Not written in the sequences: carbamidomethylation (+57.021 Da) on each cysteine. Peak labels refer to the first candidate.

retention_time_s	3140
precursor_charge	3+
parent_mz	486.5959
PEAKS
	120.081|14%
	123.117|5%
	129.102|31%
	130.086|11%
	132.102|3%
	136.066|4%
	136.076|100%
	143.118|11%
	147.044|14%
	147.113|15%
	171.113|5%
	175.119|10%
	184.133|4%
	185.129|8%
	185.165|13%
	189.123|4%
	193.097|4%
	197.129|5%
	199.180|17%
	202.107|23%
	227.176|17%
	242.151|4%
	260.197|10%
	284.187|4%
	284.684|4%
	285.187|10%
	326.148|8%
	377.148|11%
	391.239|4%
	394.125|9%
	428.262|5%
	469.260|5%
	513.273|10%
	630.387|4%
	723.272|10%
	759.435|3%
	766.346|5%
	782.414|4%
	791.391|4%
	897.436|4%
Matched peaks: y1 +K = 147.113; y2 +I = 260.197; y3 +M = 391.239; y6 +DYL = 782.414; y7 +D = 897.436; y8^2 +K = 513.273; b7 = 791.391; y1-18 = 129.102; y1-17 = 130.086; a2 = 193.097; DDY internal = 394.125; Y immonium = 136.076
Suggested sequence: YGIVKDDYLMIK
ID confidence: almost certain
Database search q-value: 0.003

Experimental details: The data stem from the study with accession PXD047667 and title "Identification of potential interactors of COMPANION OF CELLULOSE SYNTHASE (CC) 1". Sample species: Arabidopsis thaliana. Sample conditions: material: seedlings; time: 10 days growth; medium: liquid half-strength Murashige and Skoog with 1% sucrose; extract: microsomal fraction, anti-GFP immunoprecipitation. Proteins were subjected to digestion with trypsin. Fragmentation by HCD; spectra measured on Q Exactive HF.